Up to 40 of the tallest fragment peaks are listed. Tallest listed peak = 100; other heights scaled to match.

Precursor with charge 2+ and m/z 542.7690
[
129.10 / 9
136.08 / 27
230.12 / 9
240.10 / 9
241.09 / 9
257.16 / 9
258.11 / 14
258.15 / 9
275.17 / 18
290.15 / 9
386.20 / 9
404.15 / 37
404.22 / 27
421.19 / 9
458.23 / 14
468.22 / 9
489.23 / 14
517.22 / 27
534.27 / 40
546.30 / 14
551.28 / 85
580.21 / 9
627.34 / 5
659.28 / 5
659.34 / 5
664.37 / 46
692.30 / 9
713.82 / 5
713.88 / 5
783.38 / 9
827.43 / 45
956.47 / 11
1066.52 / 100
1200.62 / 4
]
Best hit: QEYLFEQK
Match probability: 0.99
Elemental formula: C50H73N11O16 | Intensity explained: 55% | Neutral mass: 1083.523 Da | Stretches of unproven order: Q7-K8
What each peak is:
y2	275.17
y3	404.22
y4	551.28
y5	664.37
y6	827.43
y7	956.47
b2	258.11
y1-H2O	129.10
y2-H2O	257.16
y2-NH3	258.15
y3-H2O	386.20
b2-H2O	240.10
b3-NH3	404.15
a2	230.12
Y immonium	136.08

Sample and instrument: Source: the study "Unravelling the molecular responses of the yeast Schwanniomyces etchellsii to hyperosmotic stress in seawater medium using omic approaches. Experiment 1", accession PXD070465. Recorded for this sample: organism: Schwanniomyces etchellsii; strain: CECT 11406; material: yeast cells. Proteins were digested with trypsin. Which instrument? TripleTOF 6600+.